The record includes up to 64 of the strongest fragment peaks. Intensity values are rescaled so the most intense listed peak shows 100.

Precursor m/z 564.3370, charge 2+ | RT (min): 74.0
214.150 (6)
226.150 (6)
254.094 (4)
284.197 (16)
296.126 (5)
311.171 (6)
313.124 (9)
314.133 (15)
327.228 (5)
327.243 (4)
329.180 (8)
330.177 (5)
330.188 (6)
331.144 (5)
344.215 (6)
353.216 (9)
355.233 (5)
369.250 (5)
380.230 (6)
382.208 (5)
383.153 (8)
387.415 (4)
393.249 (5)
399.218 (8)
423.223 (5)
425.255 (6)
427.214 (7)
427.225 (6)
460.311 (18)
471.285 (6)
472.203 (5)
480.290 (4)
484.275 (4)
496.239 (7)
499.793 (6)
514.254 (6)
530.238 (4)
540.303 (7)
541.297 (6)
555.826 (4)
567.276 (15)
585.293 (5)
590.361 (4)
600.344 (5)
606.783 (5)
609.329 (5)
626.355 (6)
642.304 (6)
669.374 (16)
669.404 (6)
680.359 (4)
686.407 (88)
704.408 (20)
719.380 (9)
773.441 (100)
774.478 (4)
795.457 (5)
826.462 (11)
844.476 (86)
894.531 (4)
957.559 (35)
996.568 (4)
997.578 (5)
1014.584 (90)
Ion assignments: [(460.311, "y(4)"), (686.407, "y(6)"), (773.441, "y(7)"), (844.476, "y(8)"), (957.559, "y(9)"), (1014.584, "y(10)"), (284.197, "b(3)"), (355.233, "b(4)"), (669.374, "y(6)-NH3"), (826.462, "y(8)-H2O"), (996.568, "y(10)-H2O"), (555.826, "parent-NH3++"), (296.126, "int(SPE-H2O)"), (314.133, "int(SPE)"), (329.180, "int(GLAS)"), (540.303, "int(PESIL)"), (997.578, "y(10)-H2O isotope")]
Candidates, best first:
* IGLASPESILK | near certain
Modifications: none; Error: -0.3 ppm; Cleavages seen: 6 of 10; Source protein: DNA-directed RNA polymerase subunit beta' (rpoC, A5FIJ4); Residues: 22-32; Species: Flavobacterium johnsoniae; Observed mass: 1126.659 Da; Peptide ends: one end was not made by the enzyme; Residues the ladder does not order: P6-E7, S8-K11

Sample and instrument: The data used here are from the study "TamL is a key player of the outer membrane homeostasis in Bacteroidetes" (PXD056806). Organism of origin: Flavobacterium johnsoniae. Conditions of this sample: medium: CYE medium. Enzymatic digestion was performed using trypsin. The instrument in this experiment was timsTOF Pro.